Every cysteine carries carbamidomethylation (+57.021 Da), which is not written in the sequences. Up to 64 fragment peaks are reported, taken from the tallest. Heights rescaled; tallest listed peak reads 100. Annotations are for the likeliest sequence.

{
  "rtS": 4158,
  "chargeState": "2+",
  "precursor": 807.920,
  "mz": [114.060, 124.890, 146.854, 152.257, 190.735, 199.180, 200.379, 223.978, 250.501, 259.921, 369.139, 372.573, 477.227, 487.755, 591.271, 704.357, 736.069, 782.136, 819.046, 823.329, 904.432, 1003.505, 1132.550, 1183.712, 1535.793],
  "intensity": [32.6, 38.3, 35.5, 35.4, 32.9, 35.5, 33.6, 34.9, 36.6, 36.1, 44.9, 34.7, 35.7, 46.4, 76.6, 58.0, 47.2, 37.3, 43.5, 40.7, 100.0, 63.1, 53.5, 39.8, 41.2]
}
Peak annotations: [(199.18, "a2"), (477.23, "y5"), (591.27, "y6"), (704.36, "y7"), (904.43, "y9"), (1003.51, "y10"), (1132.55, "y11")]
Suggested sequence: LLQQEVEAINGSADK (probable)
Modified residues: none; Chemical formula: C68H115N19O26; Monoisotopic mass: 1613.8261 Da; Bonds covered: 6 of 14; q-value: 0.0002; Observed mass: 1613.825 Da; Residues whose order the peaks leave open: L1-Q4, E7-A8, G11-K15

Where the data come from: The origin of the sample is Sparus aurata. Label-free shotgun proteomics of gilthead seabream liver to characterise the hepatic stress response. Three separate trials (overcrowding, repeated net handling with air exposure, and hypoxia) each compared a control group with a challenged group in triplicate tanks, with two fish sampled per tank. Proteolytic enzyme: trypsin. The instrument was Q Exactive.